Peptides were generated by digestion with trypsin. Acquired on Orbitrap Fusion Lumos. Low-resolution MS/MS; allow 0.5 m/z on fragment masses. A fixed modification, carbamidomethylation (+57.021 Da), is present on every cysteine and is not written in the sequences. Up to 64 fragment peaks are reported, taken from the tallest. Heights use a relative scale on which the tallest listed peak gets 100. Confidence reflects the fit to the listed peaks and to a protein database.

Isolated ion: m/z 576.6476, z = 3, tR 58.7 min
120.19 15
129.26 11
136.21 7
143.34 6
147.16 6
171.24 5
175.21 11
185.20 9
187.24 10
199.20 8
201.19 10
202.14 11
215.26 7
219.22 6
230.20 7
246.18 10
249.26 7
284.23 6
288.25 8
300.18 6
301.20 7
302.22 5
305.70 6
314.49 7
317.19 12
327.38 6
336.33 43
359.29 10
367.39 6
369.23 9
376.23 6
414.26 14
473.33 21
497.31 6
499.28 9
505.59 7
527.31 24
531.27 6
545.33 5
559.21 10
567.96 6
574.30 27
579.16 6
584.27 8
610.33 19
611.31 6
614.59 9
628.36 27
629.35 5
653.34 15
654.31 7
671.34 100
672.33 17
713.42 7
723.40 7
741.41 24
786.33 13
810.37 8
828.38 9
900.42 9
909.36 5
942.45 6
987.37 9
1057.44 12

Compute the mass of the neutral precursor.
Neutral mass = 3 × (m/z − 1.00728) = 1726.921 Da.

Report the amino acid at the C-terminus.
Arginine (R)

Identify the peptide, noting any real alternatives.
KGDIITLSNDPTNLAR (almost certain, 99%)

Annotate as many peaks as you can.
y1 (175.21), y2 (246.18), b3 (301.20), y6²⁺ (336.33), y3 (359.29), b4 (414.26), y4 (473.33), a5 (499.28), b5 (527.31), y5 (574.30), b6-H2O (610.33), b6 or b12²⁺ (628.36), y6-H2O (653.34), y6 (671.34), y6 13C (672.33), a7 (713.42), b7-H2O (723.40), b7 (741.41), y7 (786.33), b8 (828.38), y8 (900.42), b9 (942.45), y9 (987.37), b10 (1057.44)

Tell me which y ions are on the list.
y1, y2, y3, y4, y5, y6, y7, y8 and y9.